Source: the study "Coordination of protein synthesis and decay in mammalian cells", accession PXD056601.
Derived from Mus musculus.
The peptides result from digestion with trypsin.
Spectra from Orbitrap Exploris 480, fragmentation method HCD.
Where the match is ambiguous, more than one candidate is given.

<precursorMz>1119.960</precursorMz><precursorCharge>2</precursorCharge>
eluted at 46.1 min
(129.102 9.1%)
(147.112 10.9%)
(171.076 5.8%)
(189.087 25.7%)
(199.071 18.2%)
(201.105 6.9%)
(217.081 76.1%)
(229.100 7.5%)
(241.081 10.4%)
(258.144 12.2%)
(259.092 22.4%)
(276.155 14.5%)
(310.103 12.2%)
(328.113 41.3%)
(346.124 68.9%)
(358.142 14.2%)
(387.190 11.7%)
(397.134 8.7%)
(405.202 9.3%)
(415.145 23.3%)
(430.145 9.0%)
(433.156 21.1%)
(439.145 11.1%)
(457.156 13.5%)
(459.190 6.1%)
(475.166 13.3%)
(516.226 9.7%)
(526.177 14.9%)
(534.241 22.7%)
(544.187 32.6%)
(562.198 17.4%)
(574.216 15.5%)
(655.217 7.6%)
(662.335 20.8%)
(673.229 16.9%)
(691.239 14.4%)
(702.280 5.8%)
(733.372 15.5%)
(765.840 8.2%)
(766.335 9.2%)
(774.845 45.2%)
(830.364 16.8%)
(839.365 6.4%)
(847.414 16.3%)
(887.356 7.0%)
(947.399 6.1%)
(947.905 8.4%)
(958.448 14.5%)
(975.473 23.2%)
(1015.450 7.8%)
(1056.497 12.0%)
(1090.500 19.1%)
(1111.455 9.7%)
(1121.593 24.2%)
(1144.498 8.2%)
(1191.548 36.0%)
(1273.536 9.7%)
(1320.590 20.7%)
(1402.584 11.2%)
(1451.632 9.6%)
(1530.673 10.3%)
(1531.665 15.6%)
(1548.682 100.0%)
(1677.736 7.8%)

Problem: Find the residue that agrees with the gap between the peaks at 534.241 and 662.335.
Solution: That is a gap of 128.094, so it matches lysine (K) (residue mass 128.095).

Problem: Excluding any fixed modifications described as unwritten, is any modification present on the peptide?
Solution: No.

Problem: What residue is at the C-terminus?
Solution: Lysine (K)

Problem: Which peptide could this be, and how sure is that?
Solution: SEESEEPMETDQNAKEEEK (99%)

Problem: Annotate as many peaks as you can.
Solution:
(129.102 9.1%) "y1-H2O"
(147.112 10.9%) "y1"
(171.076 5.8%) "none"
(189.087 25.7%) "a2"
(199.071 18.2%) "b2-H2O"
(201.105 6.9%) "int. PM-CO"
(217.081 76.1%) "b2"
(229.100 7.5%) "int. PM"
(241.081 10.4%) "int. EE-H2O"
(258.144 12.2%) "y2-H2O"
(259.092 22.4%) "int. EE"
(276.155 14.5%) "y2"
(310.103 12.2%) "none"
(328.113 41.3%) "b3-H2O"
(346.124 68.9%) "b3"
(358.142 14.2%) "int. EPM"
(387.190 11.7%) "y3-H2O"
(397.134 8.7%) "none"
(405.202 9.3%) "y3"
(415.145 23.3%) "b4-H2O"
(430.145 9.0%) "none"
(433.156 21.1%) "b4"
(439.145 11.1%) "none"
(457.156 13.5%) "none"
(459.190 6.1%) "int. PMET"
(475.166 13.3%) "int. EESE"
(516.226 9.7%) "y4-H2O"
(526.177 14.9%) "none"
(534.241 22.7%) "y4"
(544.187 32.6%) "b5-H2O"
(562.198 17.4%) "b5"
(574.216 15.5%) "int. PMETD"
(655.217 7.6%) "none"
(662.335 20.8%) "y5"
(673.229 16.9%) "b6-H2O"
(691.239 14.4%) "b6"
(702.280 5.8%) "int. PMETDQ"
(733.372 15.5%) "y6"
(765.840 8.2%) "y13-H2O++"
(766.335 9.2%) "y13-NH3++"
(774.845 45.2%) "y13++"
(830.364 16.8%) "y14-H2O++"
(839.365 6.4%) "y14++"
(847.414 16.3%) "y7"
(887.356 7.0%) "none"
(947.399 6.1%) "y16++"
(947.905 8.4%) "y16++ isotope"
(958.448 14.5%) "y8-NH3"
(975.473 23.2%) "y8"
(1015.450 7.8%) "none"
(1056.497 12.0%) "none"
(1090.500 19.1%) "y9"
(1111.455 9.7%) "prec-NH3++"
(1121.593 24.2%) "none"
(1144.498 8.2%) "none"
(1191.548 36.0%) "y10"
(1273.536 9.7%) "none"
(1320.590 20.7%) "y11"
(1402.584 11.2%) "none"
(1451.632 9.6%) "y12"
(1530.673 10.3%) "y13-H2O"
(1531.665 15.6%) "y13-NH3"
(1548.682 100.0%) "y13"
(1677.736 7.8%) "y14"

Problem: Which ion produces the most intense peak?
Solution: What appears at m/z 1548.682 is y13, namely the last 13 residues (PMETDQNAKEEEK), charge 1+.

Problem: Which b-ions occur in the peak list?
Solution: b2, b3, b4, b5 and b6.

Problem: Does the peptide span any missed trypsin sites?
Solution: Yes: after K15 (1 in all).

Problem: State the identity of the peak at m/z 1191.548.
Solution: m/z: 1191.548 | Ion: y10 | Description: the last 10 residues (TDQNAKEEEK), charge 1+